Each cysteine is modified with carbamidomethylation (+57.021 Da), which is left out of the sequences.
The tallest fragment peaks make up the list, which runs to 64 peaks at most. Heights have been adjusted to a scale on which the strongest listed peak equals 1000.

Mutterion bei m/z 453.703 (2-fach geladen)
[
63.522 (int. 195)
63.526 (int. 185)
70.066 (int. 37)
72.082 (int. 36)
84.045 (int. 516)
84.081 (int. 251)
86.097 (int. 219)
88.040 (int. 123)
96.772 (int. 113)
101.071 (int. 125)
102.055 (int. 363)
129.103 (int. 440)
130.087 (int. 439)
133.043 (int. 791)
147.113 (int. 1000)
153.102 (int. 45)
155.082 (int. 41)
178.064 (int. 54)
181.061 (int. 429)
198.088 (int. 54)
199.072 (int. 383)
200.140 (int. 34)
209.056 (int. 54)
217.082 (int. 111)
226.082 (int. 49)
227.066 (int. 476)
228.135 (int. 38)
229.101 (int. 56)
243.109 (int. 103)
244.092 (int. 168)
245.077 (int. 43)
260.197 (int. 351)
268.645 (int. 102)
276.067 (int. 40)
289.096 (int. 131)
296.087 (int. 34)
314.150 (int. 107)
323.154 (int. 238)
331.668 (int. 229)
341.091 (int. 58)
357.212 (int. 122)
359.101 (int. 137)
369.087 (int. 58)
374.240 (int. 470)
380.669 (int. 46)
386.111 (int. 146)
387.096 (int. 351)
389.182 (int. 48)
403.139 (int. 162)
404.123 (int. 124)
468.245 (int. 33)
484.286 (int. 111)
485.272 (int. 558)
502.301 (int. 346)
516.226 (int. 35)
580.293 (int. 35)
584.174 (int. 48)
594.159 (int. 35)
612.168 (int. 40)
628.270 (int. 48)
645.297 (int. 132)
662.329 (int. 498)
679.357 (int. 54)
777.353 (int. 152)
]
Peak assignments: imm. E-H2O 84.045, imm. K-NH3 84.081, imm. L/I 86.097, imm. D 88.040, imm. Q 101.071, a1 102.055, y1-H2O 129.103, y1-NH3 130.087, imm. C(cam) 133.043, y1 147.113, internal-NL-CO 200.140, a2 217.082, b2-H2O 227.066, internal-NL 228.135, internal-QN 243.109, b2 245.077, y2 260.197, internal-DC 276.067, internal-CQ 289.096, y5-NH3²⁺ 323.154, y5²⁺ 331.668, y3-NH3 357.212, y3 374.240, y6-NH3²⁺ 380.669, b3-H2O 387.096, y6²⁺ 389.182, internal-CQN 403.139, internal-DCQ 404.123, y4-H2O 484.286, y4-NH3 485.272, y4 502.301, internal-CQNL 516.226, y5-NH3 645.297, y5 662.329, y6 777.353
Top hit: EDCQNLK
Match probability: 99%
Mods: only the fixed ones
Chemical formula: C35H59N11O15S
Cleavages seen: 6 of 6
Observed mass: 905.391 Da
Residues the ladder does not order: none

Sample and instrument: The digestion used trypsin. The instrument was Q Exactive, and the fragmentation method was HCD.